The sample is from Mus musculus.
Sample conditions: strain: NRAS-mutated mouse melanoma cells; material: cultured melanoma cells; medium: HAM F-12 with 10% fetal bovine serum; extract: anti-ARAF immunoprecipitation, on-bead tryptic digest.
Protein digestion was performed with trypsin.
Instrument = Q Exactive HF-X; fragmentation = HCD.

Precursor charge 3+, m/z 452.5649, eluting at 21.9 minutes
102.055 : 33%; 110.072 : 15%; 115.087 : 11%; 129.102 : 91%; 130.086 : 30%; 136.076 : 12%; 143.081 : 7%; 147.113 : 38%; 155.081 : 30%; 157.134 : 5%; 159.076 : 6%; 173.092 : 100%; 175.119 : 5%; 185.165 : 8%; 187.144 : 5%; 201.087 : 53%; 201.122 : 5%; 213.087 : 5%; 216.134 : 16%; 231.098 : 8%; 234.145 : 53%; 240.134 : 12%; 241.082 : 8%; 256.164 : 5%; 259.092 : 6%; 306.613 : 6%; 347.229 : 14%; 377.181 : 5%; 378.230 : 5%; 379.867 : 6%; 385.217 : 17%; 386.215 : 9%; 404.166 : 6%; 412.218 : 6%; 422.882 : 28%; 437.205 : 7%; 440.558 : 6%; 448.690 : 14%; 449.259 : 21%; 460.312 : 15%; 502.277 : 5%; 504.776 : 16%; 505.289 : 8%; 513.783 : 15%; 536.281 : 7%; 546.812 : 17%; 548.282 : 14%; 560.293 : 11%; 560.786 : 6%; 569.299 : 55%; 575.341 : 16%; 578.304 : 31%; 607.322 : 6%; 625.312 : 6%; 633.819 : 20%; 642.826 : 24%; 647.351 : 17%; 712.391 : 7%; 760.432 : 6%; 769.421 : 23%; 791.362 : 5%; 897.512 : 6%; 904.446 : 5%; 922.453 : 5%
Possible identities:
#1 AEEEKGHDLLSK: 99%
Modifications: none
Chemical formula: C57H94N16O22
Mass error: +0.0 ppm
Bond coverage: 10 of 11
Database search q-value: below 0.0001
Species: Mus musculus
Observed mass: 1354.673 Da
Residues whose order the peaks leave open: G6-H7
Fragment annotation: 102.06 imm(E) | 110.07 imm(H) | 129.10 y1-H2O | 130.09 y1-NH3 | 147.11 y1 | 173.09 a2 | 201.09 b2 | 201.12 internal LS | 216.13 y2-H2O | 231.10 internal EE-CO | 234.15 y2 | 241.08 internal EE-H2O | 259.09 internal EE | 347.23 y3 | 385.22 y7²⁺ | 448.69 b8²⁺ | 449.26 y8²⁺ | 460.31 y4 | 504.78 y9-H2O²⁺ | 513.78 y9²⁺ | 569.30 y10-H2O²⁺ | 575.34 y5 | 578.30 y10²⁺ | 633.82 y11-H2O²⁺ | 642.83 y11²⁺ | 769.42 y7 | 897.51 y8
Probable co-eluting peptide: AAIVYHTK/2 at m/z 451.76, with 143.08 b2 | 256.16 b3 | 548.28 y4 | 647.35 y5 | 760.43 y6